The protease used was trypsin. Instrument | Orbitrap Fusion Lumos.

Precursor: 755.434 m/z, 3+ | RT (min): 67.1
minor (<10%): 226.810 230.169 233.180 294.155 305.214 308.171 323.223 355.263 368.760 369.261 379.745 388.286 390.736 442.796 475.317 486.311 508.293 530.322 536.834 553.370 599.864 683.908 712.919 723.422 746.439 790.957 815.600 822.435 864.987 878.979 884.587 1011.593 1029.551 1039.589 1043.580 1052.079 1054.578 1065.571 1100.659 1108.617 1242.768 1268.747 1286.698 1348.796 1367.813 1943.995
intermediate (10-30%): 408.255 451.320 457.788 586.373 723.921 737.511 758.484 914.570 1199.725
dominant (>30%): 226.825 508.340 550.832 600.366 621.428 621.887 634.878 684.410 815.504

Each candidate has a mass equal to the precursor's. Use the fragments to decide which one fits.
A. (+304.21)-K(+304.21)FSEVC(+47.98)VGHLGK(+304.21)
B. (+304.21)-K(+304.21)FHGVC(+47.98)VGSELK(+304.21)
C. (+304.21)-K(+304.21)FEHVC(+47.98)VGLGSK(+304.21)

Answer: A
For the b and y ions, the match counts are 21 for A, 6 for B and 5 for C.

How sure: very likely, 90%
Identified fragments: 294.155 = int(VGH), 305.214 = intact tag, 308.171 = int(GHL), 369.261 = b1 2+, 379.745 = y4 2+, 408.255 = y5 2+, 442.796 = b2 2+, 451.320 = y1, 457.788 = y6 2+, 486.311 = b3 2+, 508.340 = y2, 550.832 = b4 2+, 600.366 = b5 2+, 621.428 = y3, 737.511 = b1, 758.484 = y4, 815.504 = y5, 822.435 = b9 2+, 878.979 = b10 2+, 884.587 = b2, 914.570 = y6, 1065.571 = y7, 1100.659 = b4, 1199.725 = b5